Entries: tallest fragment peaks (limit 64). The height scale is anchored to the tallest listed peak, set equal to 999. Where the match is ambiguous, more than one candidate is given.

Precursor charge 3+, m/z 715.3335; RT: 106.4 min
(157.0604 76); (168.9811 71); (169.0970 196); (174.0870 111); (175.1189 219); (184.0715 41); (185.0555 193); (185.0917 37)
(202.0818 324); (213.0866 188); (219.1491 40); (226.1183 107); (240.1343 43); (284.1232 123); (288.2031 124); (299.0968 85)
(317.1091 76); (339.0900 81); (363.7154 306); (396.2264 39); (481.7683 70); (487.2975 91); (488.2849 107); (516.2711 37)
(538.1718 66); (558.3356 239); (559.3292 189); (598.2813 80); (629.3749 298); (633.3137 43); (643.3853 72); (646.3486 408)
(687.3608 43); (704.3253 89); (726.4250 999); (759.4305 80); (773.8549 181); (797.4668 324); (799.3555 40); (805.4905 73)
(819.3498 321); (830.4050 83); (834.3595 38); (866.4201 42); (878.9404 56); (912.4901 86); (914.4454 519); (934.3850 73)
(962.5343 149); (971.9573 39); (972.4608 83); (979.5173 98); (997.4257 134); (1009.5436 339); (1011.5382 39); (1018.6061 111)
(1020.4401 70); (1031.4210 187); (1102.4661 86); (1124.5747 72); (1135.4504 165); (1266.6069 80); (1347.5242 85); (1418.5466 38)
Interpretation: NSDPALGLDDDPDAPAAQLAR and a sodium ion in place of a proton (+21.982 Da), position not fixed by the fragments
Reliability: good
Not ruled out: -
Matched peaks: PA internal = 169.0970, a2 = 174.0870, y1 = 175.1189, b2-H2O = 184.0715, b2-NH3 = 185.0555, DP-CO internal = 185.0917, b2 = 202.0818, DP internal = 213.0866, APA internal = 240.1343, DPA internal = 284.1232, b3-H2O = 299.0968, b3 = 317.1091, y7(2+) = 363.7154, y4 = 487.2975, y5 = 558.3356, b6 = 598.2813, y6 = 629.3749, y7 = 726.4250, y15(2+) = 773.8549, y8 = 797.4668, y16(2+) = 830.4050, y9 = 912.4901, y18(2+) = 914.4454, y19(2+) = 971.9573, y19(2+) M+1 = 972.4608, y10 = 1009.5436, y11 = 1124.5747, b11 = 1135.4504, b13 = 1347.5242

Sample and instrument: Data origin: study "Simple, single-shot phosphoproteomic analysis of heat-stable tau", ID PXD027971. The study covers Macaca mulatta and Rattus norvegicus. Conditions of this sample: material: dorsolateral prefrontal cortex; time: 19.5 years of age; age group: aged, low tau phosphorylation; extract: heat-stable fraction, total lysate (unenriched). Protease for the digest: trypsin. What were the spectra measured on? Q Exactive.